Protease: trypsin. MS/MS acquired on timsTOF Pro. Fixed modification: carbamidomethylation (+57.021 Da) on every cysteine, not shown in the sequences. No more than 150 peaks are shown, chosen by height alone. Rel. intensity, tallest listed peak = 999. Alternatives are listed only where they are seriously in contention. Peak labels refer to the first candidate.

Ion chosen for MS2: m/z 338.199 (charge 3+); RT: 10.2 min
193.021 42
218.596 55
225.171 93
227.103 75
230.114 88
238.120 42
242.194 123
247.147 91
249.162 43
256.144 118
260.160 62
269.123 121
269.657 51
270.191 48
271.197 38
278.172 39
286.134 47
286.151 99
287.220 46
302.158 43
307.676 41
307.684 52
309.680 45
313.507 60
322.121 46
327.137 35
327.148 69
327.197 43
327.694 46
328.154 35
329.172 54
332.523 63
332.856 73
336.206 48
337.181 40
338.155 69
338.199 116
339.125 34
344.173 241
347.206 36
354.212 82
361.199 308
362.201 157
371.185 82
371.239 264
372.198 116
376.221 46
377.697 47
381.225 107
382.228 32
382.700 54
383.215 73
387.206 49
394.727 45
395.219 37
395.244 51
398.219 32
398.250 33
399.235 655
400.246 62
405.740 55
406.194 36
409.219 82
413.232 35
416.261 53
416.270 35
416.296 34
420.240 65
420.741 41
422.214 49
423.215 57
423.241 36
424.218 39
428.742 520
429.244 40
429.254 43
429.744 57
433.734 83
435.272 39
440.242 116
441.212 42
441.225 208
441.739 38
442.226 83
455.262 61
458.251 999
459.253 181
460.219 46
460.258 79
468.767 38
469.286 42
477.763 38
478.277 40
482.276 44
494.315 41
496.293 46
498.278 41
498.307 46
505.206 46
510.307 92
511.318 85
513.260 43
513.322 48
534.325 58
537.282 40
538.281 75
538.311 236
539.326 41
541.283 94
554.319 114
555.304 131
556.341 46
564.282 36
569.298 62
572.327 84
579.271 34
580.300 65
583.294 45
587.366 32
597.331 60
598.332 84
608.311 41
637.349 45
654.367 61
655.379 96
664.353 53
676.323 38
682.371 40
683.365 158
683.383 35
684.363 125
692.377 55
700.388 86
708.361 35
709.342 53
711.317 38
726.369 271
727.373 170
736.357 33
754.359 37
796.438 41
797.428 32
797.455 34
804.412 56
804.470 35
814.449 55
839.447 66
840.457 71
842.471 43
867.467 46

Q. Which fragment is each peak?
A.
m/z 361.20: y2 +WR
m/z 458.25: y3 +P
m/z 307.68: y4 2+ +R
m/z 372.20: y5 2+ +E
m/z 428.74: y6 2+ +I
m/z 270.19: b2 +RI
m/z 399.24: b3 +E
m/z 278.17: b4 2+ +R
m/z 344.17: y2-NH3
m/z 440.24: y3-H2O
m/z 441.23: y3-NH3
m/z 597.33: y4-NH3
m/z 726.37: y5-NH3
m/z 839.45: y6-NH3
m/z 381.23: b3-H2O
m/z 538.31: b4-NH3
m/z 269.66: b4-NH3 2+
m/z 242.19: a2
m/z 371.24: a3
m/z 332.52: parent-NH3 3+
m/z 338.20: parent 3+
m/z 286.15: internal ER
m/z 332.86: parent-NH3 3+ isotope
m/z 362.20: y2 isotope
m/z 382.23: b3-H2O isotope
m/z 429.24: y6 2+ isotope
m/z 442.23: y3-NH3 isotope
m/z 459.25: y3 isotope
m/z 460.26: y3 2nd isotope
m/z 727.37: y5-NH3 isotope
m/z 840.46: y6-NH3 isotope

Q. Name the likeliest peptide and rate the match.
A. RIERPWR (prob. 99%)

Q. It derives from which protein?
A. Mammalian ependymin-related protein 1 (EDS130_LOCUS34206, A0A815IGI8, Adineta ricciae), residues 95 to 101; number of other genes with the same peptide: 2.

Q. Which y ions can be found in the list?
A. y2, y3, y4, y5 and y6.

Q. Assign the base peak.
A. What appears at m/z 458.251 is y3, namely the last 3 residues (PWR), charge 1+.